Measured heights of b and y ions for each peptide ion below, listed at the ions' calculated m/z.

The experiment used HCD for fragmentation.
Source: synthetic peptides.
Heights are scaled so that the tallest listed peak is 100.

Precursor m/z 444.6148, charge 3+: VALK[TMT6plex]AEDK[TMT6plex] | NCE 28
171.113 ... 44 b2,
284.197 ... 7 b3,
321.231 ... 29 b4²⁺,
356.750 ... 4 b5²⁺,
376.276 ... 37 y1,
491.303 ... 93 y2,
524.824 ... 100 y5²⁺,
581.366 ... 84 y6²⁺,
616.884 ... 34 y7²⁺,
620.345 ... 56 y3,
641.455 ... 6 b4,
691.382 ... 54 y4

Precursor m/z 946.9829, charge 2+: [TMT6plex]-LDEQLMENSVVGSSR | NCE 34
175.119 ... 29 y1,
262.151 ... 8 y2,
343.254 ... 41 b1,
349.183 ... 7 y3,
406.204 ... 27 y4,
458.281 ... 100 b2,
505.273 ... 14 y5,
587.324 ... 37 b3,
604.341 ... 11 y6,
691.373 ... 9 y7,
715.382 ... 41 b4,
805.416 ... 24 y8,
828.466 ... 37 b5,
934.459 ... 16 y9,
959.507 ... 23 b6,
1065.499 ... 17 y10,
1088.550 ... 15 b7,
1178.583 ... 11 y11,
1202.592 ... 6 b8,
1289.625 ... 12 b9,
1306.642 ... 8 y12,
1388.693 ... 3 b10,
1435.685 ... 16 y13,
1487.761 ... 3 b11,
1544.783 ... 1 b12,
1550.712 ... 9 y14,
1718.847 ... 3 b14

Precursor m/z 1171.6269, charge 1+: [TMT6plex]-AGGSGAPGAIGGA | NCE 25
301.207 ... 5 b1,
358.229 ... 3 b2,
415.250 ... 3 b3,
502.282 ... 9 b4,
542.293 ... 47 y7,
559.304 ... 10 b5,
613.330 ... 3 y8,
630.341 ... 100 b6,
727.394 ... 3 b7,
784.415 ... 7 b8,
814.405 ... 1 y11,
855.452 ... 36 b9,
871.427 ... 6 y12,
968.536 ... 55 b10,
1025.558 ... 12 b11,
1082.579 ... 8 b12

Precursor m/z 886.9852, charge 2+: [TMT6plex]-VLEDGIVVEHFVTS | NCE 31
207.098 ... 3 y2,
329.239 ... 6 b1,
442.323 ... 3 b2,
453.234 ... 1 y4,
571.365 ... 4 b3,
590.293 ... 10 y5,
660.872 ... 100 b10²⁺,
686.392 ... 14 b4,
719.336 ... 4 y6,
734.406 ... 90 b11²⁺,
743.414 ... 5 b5,
783.940 ... 60 b12²⁺,
818.404 ... 2 y7,
834.464 ... 15 b13²⁺,
856.498 ... 20 b6,
955.566 ... 23 b7,
1054.635 ... 16 b8,
1087.578 ... 1 y10,
1183.677 ... 36 b9,
1320.736 ... 2 b10

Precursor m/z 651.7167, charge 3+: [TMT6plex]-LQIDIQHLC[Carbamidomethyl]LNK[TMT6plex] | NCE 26
343.254 ... 4 b1,
376.276 ... 15 y1,
438.762 ... 9 y5²⁺,
490.319 ... 31 y2,
507.292 ... 48 y6²⁺,
539.316 ... 100 b7²⁺,
595.858 ... 82 b8²⁺,
603.403 ... 29 y3,
627.863 ... 33 y8²⁺,
675.874 ... 46 b9²⁺,
699.424 ... 39 b4,
732.416 ... 23 b10²⁺,
763.433 ... 90 y4,
789.437 ... 13 b11²⁺,
812.508 ... 10 b5,
876.517 ... 36 y5,
940.567 ... 47 b6,
1013.576 ... 8 y6,
1077.625 ... 5 b7

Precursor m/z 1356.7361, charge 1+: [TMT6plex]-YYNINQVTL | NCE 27
393.234 ... 15 b1,
556.297 ... 23 b2,
670.340 ... 41 b3,
783.424 ... 58 b4,
897.467 ... 35 b5,
964.510 ... 2 y8,
1025.525 ... 77 b6,
1124.594 ... 100 b7,
1225.641 ... 38 b8

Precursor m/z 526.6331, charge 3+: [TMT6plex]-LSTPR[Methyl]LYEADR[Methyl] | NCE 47
189.135 ... 100 y1,
304.162 ... 6 y2,
343.254 ... 22 b1,
375.199 ... 20 y3,
399.755 ... 3 b5²⁺,
430.286 ... 31 b2,
504.241 ... 14 y4,
524.283 ... 3 y8²⁺,
531.334 ... 28 b3,
537.829 ... 2 b7²⁺,
602.350 ... 6 b8²⁺,
618.323 ... 3 y10²⁺,
667.305 ... 20 y5,
695.382 ... 1 b10²⁺,
780.389 ... 15 y6

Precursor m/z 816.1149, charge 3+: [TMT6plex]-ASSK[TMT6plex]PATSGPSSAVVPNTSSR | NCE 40
175.119 ... 53 y1,
262.151 ... 8 y2,
301.207 ... 32 b1,
349.183 ... 12 y3,
388.239 ... 18 b2,
416.768 ... 41 b4²⁺,
450.231 ... 10 y4,
465.754 ... 5 y9²⁺,
475.271 ... 16 b3,
500.813 ... 26 b6²⁺,
551.337 ... 28 b7²⁺,
564.274 ... 10 y5,
594.853 ... 25 b8²⁺,
623.364 ... 44 b9²⁺,
661.326 ... 100 y6,
715.406 ... 21 b11²⁺,
758.922 ... 38 b12²⁺,
760.395 ... 33 y7,
794.441 ... 55 b13²⁺,
832.529 ... 14 b4,
843.975 ... 18 b14²⁺,
859.463 ... 25 y8,
930.500 ... 20 y9,
1017.532 ... 20 y10,
1104.564 ... 11 y11,
1136.613 ... 7 b20²⁺,
1201.617 ... 25 y12,
1245.720 ... 5 b9,
1258.639 ... 23 y13,
1345.671 ... 22 y14,
1446.718 ... 11 y15,
1614.808 ... 35 y17

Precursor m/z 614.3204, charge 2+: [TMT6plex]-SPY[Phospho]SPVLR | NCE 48
175.119 ... 100 y1,
288.203 ... 41 y2,
317.202 ... 55 b1,
387.271 ... 3 y3,
414.255 ... 4 b2,
456.223 ... 1 y7²⁺,
484.324 ... 16 y4,
571.356 ... 7 y5,
657.285 ... 7 b3,
744.317 ... 17 b4,
814.386 ... 3 y6,
911.439 ... 8 y7,
940.438 ... 2 b6

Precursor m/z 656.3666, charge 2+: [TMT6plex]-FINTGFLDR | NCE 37
175.119 ... 100 y1,
290.146 ... 3 y2,
377.239 ... 41 b1,
490.323 ... 13 b2,
604.366 ... 11 b3,
705.413 ... 5 b4,
708.367 ... 5 y6,
762.435 ... 16 b5,
822.410 ... 7 y7,
909.503 ... 13 b6,
935.495 ... 11 y8,
1022.587 ... 3 b7,
1137.614 ... 11 b8

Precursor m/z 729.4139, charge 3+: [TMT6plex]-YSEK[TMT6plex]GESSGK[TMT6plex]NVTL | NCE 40
132.102 ... 4 y1,
233.150 ... 20 y2,
393.234 ... 100 b1,
480.266 ... 45 b2,
483.787 ... 35 b4²⁺,
512.297 ... 26 b5²⁺,
576.819 ... 77 b6²⁺,
609.308 ... 58 b3,
620.335 ... 26 b7²⁺,
663.851 ... 26 b8²⁺,
692.361 ... 39 b9²⁺,
789.467 ... 39 y11²⁺,
803.519 ... 11 y5,
853.988 ... 12 y12²⁺,
860.540 ... 27 y6,
897.504 ... 39 y13²⁺,
928.012 ... 22 b11²⁺,
947.572 ... 20 y7,
966.566 ... 7 b4,
1034.604 ... 31 y8,
1152.630 ... 15 b6,
1163.647 ... 9 y9,
1220.668 ... 32 y10,
1239.662 ... 7 b7,
1383.716 ... 5 b9

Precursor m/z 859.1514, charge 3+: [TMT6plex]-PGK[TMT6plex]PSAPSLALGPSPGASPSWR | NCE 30
175.119 ... 9 y1,
429.217 ... 27 y8²⁺,
498.816 ... 27 b6²⁺,
521.259 ... 9 y10²⁺,
590.858 ... 18 b8²⁺,
647.400 ... 45 b9²⁺,
682.919 ... 100 b10²⁺,
739.461 ... 82 b11²⁺,
767.971 ... 73 b12²⁺,
857.426 ... 36 y8,
860.014 ... 18 b14²⁺,
1041.511 ... 55 y10,
1098.533 ... 73 y11,
1211.617 ... 27 y12,
1282.654 ... 9 y13,
1364.830 ... 9 b10,
1534.936 ... 9 b12

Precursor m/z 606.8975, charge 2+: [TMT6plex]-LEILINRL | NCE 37
132.102 ... 4 y1,
288.203 ... 9 y2,
343.254 ... 46 b1,
402.246 ... 13 y3,
472.297 ... 71 b2,
515.330 ... 16 y4,
541.350 ... 55 b7²⁺,
585.381 ... 87 b3,
628.414 ... 27 y5,
698.465 ... 100 b4,
741.498 ... 29 y6,
811.549 ... 32 b5,
870.541 ... 34 y7,
925.592 ... 12 b6

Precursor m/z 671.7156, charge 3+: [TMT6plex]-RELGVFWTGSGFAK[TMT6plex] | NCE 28
193.639 ... 1 b1²⁺,
258.161 ... 10 b2²⁺,
297.694 ... 10 y3²⁺,
314.703 ... 4 b3²⁺,
326.205 ... 3 y4²⁺,
343.213 ... 3 b4²⁺,
369.721 ... 4 y5²⁺,
376.276 ... 58 y1,
386.271 ... 3 b1,
392.748 ... 16 b5²⁺,
398.232 ... 4 y6²⁺,
447.313 ... 100 y2,
448.756 ... 15 y7²⁺,
466.282 ... 54 b6²⁺,
515.314 ... 2 b2,
541.795 ... 11 y8²⁺,
559.321 ... 82 b7²⁺,
594.381 ... 32 y3,
609.845 ... 91 b8²⁺,
615.329 ... 3 y9²⁺,
628.398 ... 1 b3,
638.356 ... 48 b9²⁺,
651.403 ... 56 y4,
681.872 ... 42 b10²⁺,
685.419 ... 2 b4,
710.383 ... 27 b11²⁺,
738.435 ... 21 y5,
783.917 ... 20 b12²⁺,
795.456 ... 48 y6,
819.435 ... 8 b13²⁺,
896.504 ... 25 y7,
931.556 ... 16 b6,
1082.583 ... 4 y8,
1117.636 ... 5 b7,
1218.683 ... 1 b8,
1275.705 ... 1 b9